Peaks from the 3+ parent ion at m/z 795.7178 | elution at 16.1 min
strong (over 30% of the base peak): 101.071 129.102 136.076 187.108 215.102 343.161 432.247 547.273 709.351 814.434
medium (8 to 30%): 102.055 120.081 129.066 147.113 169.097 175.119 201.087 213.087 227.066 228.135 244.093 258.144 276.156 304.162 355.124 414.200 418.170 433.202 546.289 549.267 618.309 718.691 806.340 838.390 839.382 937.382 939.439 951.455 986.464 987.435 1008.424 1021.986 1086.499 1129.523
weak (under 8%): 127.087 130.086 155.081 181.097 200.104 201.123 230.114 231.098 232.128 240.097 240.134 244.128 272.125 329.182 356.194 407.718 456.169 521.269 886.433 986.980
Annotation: 147.113 = y1, 276.156 = y2, 432.247 = y4, 547.273 = y5, 618.309 = y6, 814.434 = y8, 407.718 = y8 2+, 1129.523 = y11, 886.433 = y17 2+, 986.464 = y19 2+, 1021.986 = y20 2+, 215.102 = b2, 343.161 = b3, 414.200 = b4, 129.102 = y1-H2O, 130.086 = y1-NH3, 258.144 = y2-H2O, 187.108 = a2, 244.093 = ADG internal, 272.125 = AAE internal, 101.071 = Imm-Q, 102.055 = Imm-E
Putative peptide: DVQAAEAEAN[Deamidated]KKDEAPVADGVEK
Probability: 0.99
PTMs: deamidation on N10
Elemental formula: C99H161N27O41
Mass error: -1.2 ppm
Explained intensity: 54%
From protein: Neuromodulin (GAP43, P17677)
Position in protein: 58-80
Neutral mass: 2384.132 Da
Residues the ladder does not order: D1-V2, A5-E6, A7-K12, D13-A15, P16-V17, G20-V21

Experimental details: This sample is of Homo sapiens origin. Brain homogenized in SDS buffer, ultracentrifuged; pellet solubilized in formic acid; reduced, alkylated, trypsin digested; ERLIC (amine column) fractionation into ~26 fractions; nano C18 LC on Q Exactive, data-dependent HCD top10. The sample: run type: fraction series; material: post-mortem brain tissue; clinical group: dementia; fraction: ERLIC fraction 17. Fragmentation | HCD.